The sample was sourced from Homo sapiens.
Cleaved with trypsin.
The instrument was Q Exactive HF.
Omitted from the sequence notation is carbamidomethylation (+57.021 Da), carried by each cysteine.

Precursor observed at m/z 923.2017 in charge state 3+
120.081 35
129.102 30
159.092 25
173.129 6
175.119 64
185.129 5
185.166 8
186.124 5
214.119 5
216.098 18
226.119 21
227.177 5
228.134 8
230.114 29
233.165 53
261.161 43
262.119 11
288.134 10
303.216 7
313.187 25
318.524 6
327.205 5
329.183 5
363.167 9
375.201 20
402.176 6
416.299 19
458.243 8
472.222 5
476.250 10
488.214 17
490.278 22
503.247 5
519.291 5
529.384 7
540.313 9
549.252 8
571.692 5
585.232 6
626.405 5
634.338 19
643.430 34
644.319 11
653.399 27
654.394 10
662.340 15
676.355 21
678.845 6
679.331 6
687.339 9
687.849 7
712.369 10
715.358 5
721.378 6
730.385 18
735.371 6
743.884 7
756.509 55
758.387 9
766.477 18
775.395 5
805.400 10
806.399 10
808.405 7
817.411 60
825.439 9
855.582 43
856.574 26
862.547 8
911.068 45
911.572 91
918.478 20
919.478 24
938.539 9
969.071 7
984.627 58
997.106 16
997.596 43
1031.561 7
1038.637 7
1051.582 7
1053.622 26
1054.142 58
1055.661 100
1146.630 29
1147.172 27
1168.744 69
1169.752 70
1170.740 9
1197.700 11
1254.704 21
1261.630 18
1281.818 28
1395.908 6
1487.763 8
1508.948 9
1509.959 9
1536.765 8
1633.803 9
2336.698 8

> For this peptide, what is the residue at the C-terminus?
R = arginine.

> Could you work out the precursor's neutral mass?
Multiplying (m/z − 1.00728) by 3 gives a neutral mass of 2766.583 Da.

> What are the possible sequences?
{"IFNTWLGDPSKNLLLAEVINIIKR": "99%"}

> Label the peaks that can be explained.
m/z 120.08: Imm-F
m/z 159.09: Imm-W
m/z 175.12: y1
m/z 185.13: internal-LA
m/z 216.10: internal-NT
m/z 227.18: internal-LL
m/z 228.13: internal-NL
m/z 233.17: a2
m/z 261.16: b2
m/z 262.12: internal-FN
m/z 288.13: internal-TW
m/z 303.22: y2
m/z 313.19: internal-PSK
m/z 327.21: internal-VIN
m/z 363.17: internal-FNT
m/z 375.20: b3
m/z 402.18: internal-NTW
m/z 416.30: y3
m/z 458.24: b4-H2O
m/z 472.22: internal-WLGD
m/z 476.25: b4
m/z 529.38: y4
m/z 540.31: internal-PSKNL
m/z 626.41: y5-NH3
m/z 634.34: a5
m/z 643.43: y5
m/z 644.32: b5-H2O
m/z 653.40: internal-PSKNLL
m/z 662.34: b5
m/z 678.85: b12-NH3^2
m/z 687.34: b12^2
m/z 735.37: b13-NH3^2
m/z 743.88: b13^2
m/z 756.51: y6
m/z 758.39: b6-NH3
m/z 855.58: y7
m/z 862.55: y15^2
m/z 911.07: y16^2
m/z 911.57: y16^2 M+1
m/z 984.63: y8
m/z 997.11: y18^2
m/z 1038.64: y9-NH3
m/z 1053.62: y19^2
m/z 1055.66: y9
m/z 1168.74: y10
m/z 1169.75: y10 M+1
m/z 1281.82: y11
m/z 1508.95: y13
m/z 1509.96: y13 M+1

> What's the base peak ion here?
The peak at m/z 1055.661 belongs to y9, i.e. the last 9 residues (AEVINIIKR), charge 1+.